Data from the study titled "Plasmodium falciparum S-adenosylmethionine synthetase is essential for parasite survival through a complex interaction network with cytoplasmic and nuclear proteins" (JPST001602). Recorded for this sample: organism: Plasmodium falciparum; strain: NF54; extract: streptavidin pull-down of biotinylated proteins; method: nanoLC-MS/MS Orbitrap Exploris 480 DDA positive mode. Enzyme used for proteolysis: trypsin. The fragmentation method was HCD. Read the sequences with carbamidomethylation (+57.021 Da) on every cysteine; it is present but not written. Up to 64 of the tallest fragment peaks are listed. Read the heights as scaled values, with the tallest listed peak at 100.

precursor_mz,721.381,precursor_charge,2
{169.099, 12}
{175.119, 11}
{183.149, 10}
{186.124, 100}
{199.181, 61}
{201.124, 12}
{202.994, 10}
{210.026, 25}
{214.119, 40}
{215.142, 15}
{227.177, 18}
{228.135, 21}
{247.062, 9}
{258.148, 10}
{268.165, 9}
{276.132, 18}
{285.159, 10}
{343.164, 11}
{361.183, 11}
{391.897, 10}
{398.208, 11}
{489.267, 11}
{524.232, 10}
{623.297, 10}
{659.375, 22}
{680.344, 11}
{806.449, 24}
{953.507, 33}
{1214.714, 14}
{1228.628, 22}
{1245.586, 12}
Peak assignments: 489.267 -> y4, 659.375 -> y6, 806.449 -> y7, 953.507 -> y8, 1228.628 -> y10, 214.119 -> b2, 361.183 -> b3, 258.148 -> y2-H2O, 186.124 -> a2, 228.135 -> int. LN, 285.159 -> int. GLN, 343.164 -> int. NVE
Peptide: NVFQFFGLNVEK
How sure: 99%
Mods: none; Elemental formula: C69H100N16O18; Matched intensity: 52%; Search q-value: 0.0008; Measured neutral mass: 1440.747 Da